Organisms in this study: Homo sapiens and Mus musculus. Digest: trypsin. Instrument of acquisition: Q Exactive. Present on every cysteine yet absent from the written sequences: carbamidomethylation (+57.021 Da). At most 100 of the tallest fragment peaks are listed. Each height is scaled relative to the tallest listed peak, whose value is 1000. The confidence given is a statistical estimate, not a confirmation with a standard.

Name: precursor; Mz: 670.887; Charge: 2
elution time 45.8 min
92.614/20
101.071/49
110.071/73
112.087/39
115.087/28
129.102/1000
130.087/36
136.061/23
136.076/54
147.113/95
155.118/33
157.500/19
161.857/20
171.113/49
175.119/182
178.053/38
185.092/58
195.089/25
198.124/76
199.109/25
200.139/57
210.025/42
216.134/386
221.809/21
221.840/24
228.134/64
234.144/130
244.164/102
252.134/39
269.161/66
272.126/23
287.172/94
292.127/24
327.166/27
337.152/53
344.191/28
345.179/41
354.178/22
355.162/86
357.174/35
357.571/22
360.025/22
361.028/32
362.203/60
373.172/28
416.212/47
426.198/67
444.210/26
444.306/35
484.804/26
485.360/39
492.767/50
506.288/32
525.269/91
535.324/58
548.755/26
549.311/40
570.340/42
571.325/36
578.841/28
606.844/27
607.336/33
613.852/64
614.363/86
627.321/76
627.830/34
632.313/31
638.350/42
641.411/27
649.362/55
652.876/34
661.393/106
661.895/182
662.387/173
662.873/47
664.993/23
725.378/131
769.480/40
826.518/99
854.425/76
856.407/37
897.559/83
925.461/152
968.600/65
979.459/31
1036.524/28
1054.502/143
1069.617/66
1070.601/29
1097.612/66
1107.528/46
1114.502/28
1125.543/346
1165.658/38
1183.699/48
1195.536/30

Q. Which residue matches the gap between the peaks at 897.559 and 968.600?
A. Taking the difference yields 71.041, in agreement with alanine (A), residue mass 71.037.

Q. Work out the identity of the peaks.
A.
| m/z | ion |
|---|---|
| 147.113 | y1 |
| 244.164 | y2 |
| 641.411 | y5 |
| 826.518 | y7 |
| 897.559 | y8 |
| 968.600 | y9 |
| 484.804 | y9++ |
| 535.324 | y10++ |
| 578.841 | y11++ |
| 614.363 | y12++ |
| 185.092 | b2 |
| 272.126 | b3 |
| 373.172 | b4 |
| 444.210 | b5 |
| 492.767 | b10++ |
| 1097.612 | b11 |
| 549.311 | b11++ |
| 129.102 | y1-H2O |
| 130.087 | y1-NH3 |
| 570.340 | y11-NH3++ |
| 355.162 | b4-H2O |
| 426.198 | b5-H2O |
| 345.179 | a4 |
| 1069.617 | a11 |
| 101.071 | imm(Q) |
| 112.087 | imm(R-NH3) |

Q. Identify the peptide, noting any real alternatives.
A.
1. [Acetyl]-AASTAAGKQRIPK (secure, 99%)
Likely co-fragmented peptide: SKAEAESLYQSK, 2+, precursor 670.84. Ions: b2 216.134, y2 234.144, b3 287.172, y3 362.203, b4 416.212, y4 525.269, y5 638.350, y6 725.378, y7 854.425, y8 925.461, y9 1054.502, b10 1107.528, y10 1125.543